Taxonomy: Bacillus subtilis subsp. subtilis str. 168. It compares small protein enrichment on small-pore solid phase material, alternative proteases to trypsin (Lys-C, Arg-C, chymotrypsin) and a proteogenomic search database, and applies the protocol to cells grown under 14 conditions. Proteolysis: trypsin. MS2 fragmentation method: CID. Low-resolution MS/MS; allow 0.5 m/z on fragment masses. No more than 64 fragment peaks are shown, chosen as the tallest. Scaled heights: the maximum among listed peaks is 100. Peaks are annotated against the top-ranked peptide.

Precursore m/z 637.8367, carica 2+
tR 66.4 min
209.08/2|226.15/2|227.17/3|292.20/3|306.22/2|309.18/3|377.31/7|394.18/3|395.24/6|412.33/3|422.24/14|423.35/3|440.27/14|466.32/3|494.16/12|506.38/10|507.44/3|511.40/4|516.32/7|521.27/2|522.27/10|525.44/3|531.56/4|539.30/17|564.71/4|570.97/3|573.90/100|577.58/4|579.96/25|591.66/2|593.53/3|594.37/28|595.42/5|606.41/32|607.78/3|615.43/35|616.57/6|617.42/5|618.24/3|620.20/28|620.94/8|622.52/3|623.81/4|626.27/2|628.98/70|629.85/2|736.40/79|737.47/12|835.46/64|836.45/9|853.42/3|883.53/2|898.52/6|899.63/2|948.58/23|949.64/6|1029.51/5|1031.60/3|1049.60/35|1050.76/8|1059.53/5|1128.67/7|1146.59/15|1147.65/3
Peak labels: 377.31 y3; 506.38 y4; 736.40 y6; 835.46 y7; 948.58 y8; 1049.60 y9; 525.44 y9^2+; 1146.59 y10; 573.90 y10^2+; 226.15 b2; 440.27 b4; 539.30 b5; 898.52 b8; 1029.51 b9; 1031.60 y9-18; 309.18 b3-18; 422.24 b4-18; 521.27 b5-18; 412.33 a4; 511.40 a5; 628.98 p-18^2+; 423.35 b4-18 isotope; 507.44 y4 isotope; 737.47 y6 isotope; 836.45 y7 isotope; 899.63 b8 isotope; 949.64 y8 isotope; 1050.76 y9 isotope; 1147.65 y10 isotope
Top candidate: (cam)-APTLVTEEMVK
Confidence in the match: 0.55
Could also be: another sequence or form, probability 0.45